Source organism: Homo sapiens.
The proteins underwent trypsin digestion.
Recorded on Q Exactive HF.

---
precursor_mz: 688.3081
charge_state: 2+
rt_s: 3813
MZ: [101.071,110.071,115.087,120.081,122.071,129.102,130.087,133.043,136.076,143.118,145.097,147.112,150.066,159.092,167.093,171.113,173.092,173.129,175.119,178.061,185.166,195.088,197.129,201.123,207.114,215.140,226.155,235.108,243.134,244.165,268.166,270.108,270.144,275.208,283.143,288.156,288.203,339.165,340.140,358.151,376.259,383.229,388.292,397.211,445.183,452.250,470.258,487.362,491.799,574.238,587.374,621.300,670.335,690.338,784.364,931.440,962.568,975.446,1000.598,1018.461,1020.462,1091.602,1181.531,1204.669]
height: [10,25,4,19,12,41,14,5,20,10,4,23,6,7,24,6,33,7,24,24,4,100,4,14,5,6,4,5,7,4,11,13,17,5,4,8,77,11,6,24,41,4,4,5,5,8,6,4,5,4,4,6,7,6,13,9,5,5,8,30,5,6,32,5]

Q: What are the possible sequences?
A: GHYSFYSMDIR, 99%

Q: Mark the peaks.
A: 110.071 immonium H, 120.081 immonium F, 136.076 immonium Y, 167.093 a2+, 175.119 y1+, 195.088 b2+, 207.114 int SF-CO, 235.108 int SF, 288.203 y2+, 340.140 b3-H2O+, 358.151 b3+, 445.183 b4+, 574.238 b5-H2O+, 621.300 y5+, 784.364 y6+, 931.440 y7+, 1018.461 y8+, 1181.531 y9+